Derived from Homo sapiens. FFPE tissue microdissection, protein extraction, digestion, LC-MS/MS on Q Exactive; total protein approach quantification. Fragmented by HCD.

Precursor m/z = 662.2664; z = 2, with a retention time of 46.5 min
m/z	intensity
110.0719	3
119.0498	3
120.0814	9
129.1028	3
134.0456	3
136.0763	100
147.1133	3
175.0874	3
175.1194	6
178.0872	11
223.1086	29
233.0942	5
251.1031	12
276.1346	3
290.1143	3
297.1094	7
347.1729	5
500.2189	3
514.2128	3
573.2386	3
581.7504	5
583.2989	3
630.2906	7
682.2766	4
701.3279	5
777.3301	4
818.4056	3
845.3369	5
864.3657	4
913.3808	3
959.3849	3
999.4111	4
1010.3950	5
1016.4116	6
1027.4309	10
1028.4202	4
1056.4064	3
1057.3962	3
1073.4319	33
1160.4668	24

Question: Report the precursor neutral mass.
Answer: The expression (m/z − 1.00728) × 2 evaluates to 1322.518 Da.

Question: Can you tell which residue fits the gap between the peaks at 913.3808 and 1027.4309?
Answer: The gap is 114.0501, which matches asparagine (N), residue mass 114.0429.

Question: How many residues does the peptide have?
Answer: 11 residues.

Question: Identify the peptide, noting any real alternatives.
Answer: YSGGNYRDNYD, 99%

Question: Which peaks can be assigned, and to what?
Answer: 134.0456 [y1], 136.0763 [imm. Y], 223.1086 [a2], 233.0942 [b2-H2O], 251.1031 [b2], 290.1143 [b3-H2O], 297.1094 [y2], 514.2128 [b9 2+], 682.2766 [y5], 845.3369 [y6], 913.3808 [b8], 959.3849 [y7], 1010.3950 [b9-NH3], 1016.4116 [y8], 1027.4309 [b9], 1056.4064 [y9-NH3], 1073.4319 [y9], 1160.4668 [y10]

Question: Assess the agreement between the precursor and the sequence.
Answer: m/z calculated: 662.2655. Resulting error: +1.4 ppm.

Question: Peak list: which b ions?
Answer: b2, b8 and b9.

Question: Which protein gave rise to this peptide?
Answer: RNA-binding protein 3 (RBM3, P98179), residues 146 to 156.

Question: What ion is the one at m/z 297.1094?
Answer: Assignment for m/z 297.1094: y2, i.e. the last 2 residues (YD), charge 1+.